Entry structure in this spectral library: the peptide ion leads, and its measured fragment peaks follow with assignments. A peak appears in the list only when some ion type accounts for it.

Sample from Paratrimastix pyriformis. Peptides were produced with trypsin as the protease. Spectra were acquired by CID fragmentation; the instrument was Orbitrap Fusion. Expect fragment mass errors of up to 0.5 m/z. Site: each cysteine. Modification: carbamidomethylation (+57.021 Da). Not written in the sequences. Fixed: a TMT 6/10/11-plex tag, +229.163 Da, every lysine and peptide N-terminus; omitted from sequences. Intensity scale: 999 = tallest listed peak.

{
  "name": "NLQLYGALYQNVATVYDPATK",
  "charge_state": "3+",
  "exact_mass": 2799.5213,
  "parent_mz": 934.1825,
  "productMz": [585.4, 645.3, 646.3, 698.3, 760.7, 804.2, 839.4, 861.4, 862.5, 881.4, 890.3, 900.6, 923.5, 924.6, 939.7, 989.6, 990.6, 1021.3, 1102.7, 1103.8, 1123.7, 1124.6, 1194.7, 1195.7, 1265.8, 1266.8, 1393.9, 1394.9],
  "relInt": [29, 134, 41, 53, 253, 999, 71, 68, 33, 158, 69, 21, 534, 288, 20, 60, 19, 166, 91, 59, 45, 25, 45, 34, 41, 39, 42, 25],
  "annotation": ["b3", "y4", "y4 iso1", "b4", "y5", "b12²⁺", "b13²⁺", "b5", "b5 iso1", "b14-H2O²⁺", "b14²⁺", "b6-H2O", "y6", "y6 iso1", "b15²⁺", "b7", "b7 iso1", "b16²⁺", "b8", "b8 iso1", "y8", "y8 iso1", "y9", "y9 iso1", "b9", "b9 iso1", "b10", "b10 iso1"]
}
ID confidence: 99%

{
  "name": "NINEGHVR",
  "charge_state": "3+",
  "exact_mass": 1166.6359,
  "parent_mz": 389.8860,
  "productMz": [175.2, 206.4, 234.9, 274.3, 290.4, 299.4, 344.3, 350.8, 356.4, 384.3, 411.3, 412.5, 429.3, 447.9, 457.3, 458.3, 468.3, 469.4, 571.3, 597.3, 598.4, 757.4, 758.4],
  "relInt": [98, 168, 262, 231, 368, 49, 271, 75, 83, 999, 255, 51, 37, 141, 371, 70, 466, 67, 239, 193, 42, 48, 11],
  "annotation": ["y1", "y3²⁺", "y4²⁺", "y2", "y5-H2O²⁺", "y5²⁺", "b1", "b4²⁺", "y6²⁺", "precursor-H2O³⁺", "y3", "y3 iso1", "a2", "b6²⁺", "b2", "b2 iso1", "y4", "y4 iso1", "b3", "y5", "y5 iso1", "b5", "b5 iso1"]
}
ID confidence: 99%

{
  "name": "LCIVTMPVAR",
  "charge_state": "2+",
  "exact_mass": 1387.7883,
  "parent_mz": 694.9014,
  "productMz": [343.3, 425.2, 503.3, 588.4, 616.4, 674.2, 686.1, 773.2, 816.4, 886.5, 929.5, 947.4, 948.3, 1046.6],
  "relInt": [56, 57, 78, 41, 64, 98, 999, 142, 99, 61, 57, 93, 25, 190],
  "annotation": ["b1", "y4-NH3", "b2", "a3", "b3", "y6", "precursor-H2O²⁺", "y7", "b5", "y8", "b6-H2O", "b6", "b6 iso1", "y9"]
}
ID confidence: 99%

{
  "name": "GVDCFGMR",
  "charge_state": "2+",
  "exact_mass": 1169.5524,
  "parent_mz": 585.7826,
  "productMz": [287.1, 346.1, 358.2, 386.3, 501.3, 502.3, 576.7, 653.2, 661.2, 662.3, 670.3, 785.3, 808.3, 865.3, 996.4],
  "relInt": [45, 50, 52, 73, 999, 92, 332, 43, 125, 27, 933, 88, 105, 293, 161],
  "annotation": ["b1", "y3-NH3", "a2", "b2", "b3", "b3 iso1", "precursor-H2O²⁺", "y5-NH3", "b4", "b4 iso1", "y5", "y6", "b5", "b6", "b7"]
}
ID confidence: 99%